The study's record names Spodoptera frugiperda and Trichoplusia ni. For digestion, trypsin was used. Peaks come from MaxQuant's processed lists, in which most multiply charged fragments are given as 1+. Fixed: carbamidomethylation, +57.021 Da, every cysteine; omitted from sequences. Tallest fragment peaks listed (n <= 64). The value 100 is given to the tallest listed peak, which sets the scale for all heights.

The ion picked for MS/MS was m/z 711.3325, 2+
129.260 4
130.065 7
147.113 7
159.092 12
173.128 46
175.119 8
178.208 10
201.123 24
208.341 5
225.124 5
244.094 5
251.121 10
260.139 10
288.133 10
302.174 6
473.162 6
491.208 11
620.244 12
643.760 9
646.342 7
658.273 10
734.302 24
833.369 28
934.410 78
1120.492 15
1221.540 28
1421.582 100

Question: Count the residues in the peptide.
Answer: 12 residues long.

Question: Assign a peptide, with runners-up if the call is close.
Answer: SITWTVNENDDK
Conf.: secure

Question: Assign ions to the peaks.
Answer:
| m/z | ion |
|---|---|
| 147.11 | y1 |
| 159.09 | imm. W |
| 173.13 | a2 |
| 201.12 | b2 |
| 244.09 | internal NE |
| 260.14 | internal TW-28 |
| 288.13 | internal TW |
| 302.17 | b3 |
| 473.16 | internal NEND |
| 491.21 | y4 |
| 620.24 | y5 |
| 734.30 | y6 |
| 833.37 | y7 |
| 934.41 | y8 |
| 1120.49 | y9 |
| 1221.54 | y10 |

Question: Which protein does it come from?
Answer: Uncharacterized protein LOC113507617 (LOC113507617, A0A7E5X1D7, Trichoplusia ni), residues 842 to 853.

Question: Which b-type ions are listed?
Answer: b2 and b3.

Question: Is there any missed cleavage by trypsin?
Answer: None present.